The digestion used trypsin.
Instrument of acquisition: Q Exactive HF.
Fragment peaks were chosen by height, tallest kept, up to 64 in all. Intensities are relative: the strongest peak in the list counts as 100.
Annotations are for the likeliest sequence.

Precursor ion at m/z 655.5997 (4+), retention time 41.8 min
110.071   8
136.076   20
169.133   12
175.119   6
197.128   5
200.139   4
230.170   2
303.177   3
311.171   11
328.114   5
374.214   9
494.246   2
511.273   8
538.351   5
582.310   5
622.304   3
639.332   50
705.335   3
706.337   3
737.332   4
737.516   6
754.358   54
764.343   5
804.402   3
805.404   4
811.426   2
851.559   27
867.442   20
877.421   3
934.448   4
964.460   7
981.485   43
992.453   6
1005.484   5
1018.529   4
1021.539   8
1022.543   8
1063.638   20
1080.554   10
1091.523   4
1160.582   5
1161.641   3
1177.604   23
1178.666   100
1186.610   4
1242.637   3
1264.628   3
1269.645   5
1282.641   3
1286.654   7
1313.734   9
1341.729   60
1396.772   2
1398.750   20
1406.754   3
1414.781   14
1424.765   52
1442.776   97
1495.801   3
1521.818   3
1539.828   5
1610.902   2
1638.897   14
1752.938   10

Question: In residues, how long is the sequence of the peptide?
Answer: Length: 18 residues.

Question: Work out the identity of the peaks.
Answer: imm(H) (110.07), imm(Y) (136.08), internal PV-CO (169.13), y1 (175.12), internal PV (197.13), y2 (303.18), internal PVN (311.17), internal PDD (328.11), y3 (374.21), y4-NH3 (494.25), y4 (511.27), y5 (582.31), y6-NH3 (622.30), y6 (639.33), y7-NH3 (737.33), b1 (737.52), y7 (754.36), b2 (851.56), y8 (867.44), y9-NH3 (964.46), y9 (981.49), b4 (1063.64), y10 (1080.55), y11-NH3 (1160.58), b5-NH3 (1161.64), y11 (1177.60), b5 (1178.67), a6 (1313.73), b6 (1341.73), a7 (1414.78), b7-H2O (1424.77), b7 (1442.78), b8-H2O (1521.82), b8 (1539.83), a9 (1610.90), b9 (1638.90), b10 (1752.94)

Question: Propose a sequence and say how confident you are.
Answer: (+304.21)-K(+304.21)NPDDYTPVNIDGAHAQR
ID confidence: 0.99

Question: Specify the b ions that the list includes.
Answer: b1, b2, b4, b5, b6, b7, b8, b9 and b10.